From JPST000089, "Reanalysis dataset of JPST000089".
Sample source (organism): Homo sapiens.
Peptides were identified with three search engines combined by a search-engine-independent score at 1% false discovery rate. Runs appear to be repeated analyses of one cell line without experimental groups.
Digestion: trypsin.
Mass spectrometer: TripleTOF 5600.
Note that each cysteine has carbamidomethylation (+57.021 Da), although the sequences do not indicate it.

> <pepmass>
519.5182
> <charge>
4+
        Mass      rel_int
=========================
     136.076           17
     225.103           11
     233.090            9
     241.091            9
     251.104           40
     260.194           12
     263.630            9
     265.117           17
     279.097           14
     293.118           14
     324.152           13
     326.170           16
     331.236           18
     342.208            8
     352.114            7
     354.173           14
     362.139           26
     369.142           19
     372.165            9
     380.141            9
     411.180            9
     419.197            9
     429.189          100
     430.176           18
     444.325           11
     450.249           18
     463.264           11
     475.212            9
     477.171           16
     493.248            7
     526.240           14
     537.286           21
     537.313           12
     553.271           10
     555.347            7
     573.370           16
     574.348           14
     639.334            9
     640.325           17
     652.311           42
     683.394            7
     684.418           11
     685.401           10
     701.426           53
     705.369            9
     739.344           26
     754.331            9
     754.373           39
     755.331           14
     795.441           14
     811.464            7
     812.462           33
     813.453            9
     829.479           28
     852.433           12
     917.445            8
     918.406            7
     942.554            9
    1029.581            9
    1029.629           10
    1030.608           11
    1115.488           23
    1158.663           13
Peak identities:
| m/z | ion |
|---|---|
| 260.194 | y2 +LK |
| 331.236 | y3 +A |
| 444.325 | y4 +L |
| 573.370 | y5 +E |
| 701.426 | y6 +Q |
| 829.479 | y7 +Q |
| 942.554 | y8 +L |
| 1029.581 | y9 +S |
| 852.433 | y15 2+ |
| 372.165 | b3 +HSF |
| 429.189 | b4 +G |
| 526.240 | b5 +P |
| 639.334 | b6 +L |
| 555.347 | y5-H2O |
| 342.208 | y6-H2O 2+ |
| 811.464 | y7-H2O |
| 812.462 | y7-NH3 |
| 463.264 | y8-NH3 2+ |
| 411.180 | b4-H2O |
| 1115.488 | b10-H2O |
| 251.104 | internal DY-CO |
| 279.097 | internal DY |
| 326.170 | internal PLD |
| 136.076 | imm Y |
What it could be: {"HSFGPLDYESLQQELALK": 0.99}
Error: +3.2 ppm; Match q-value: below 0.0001; Species: Homo sapiens; Order taken from the database: H1-F3, D7-E9, L17-K18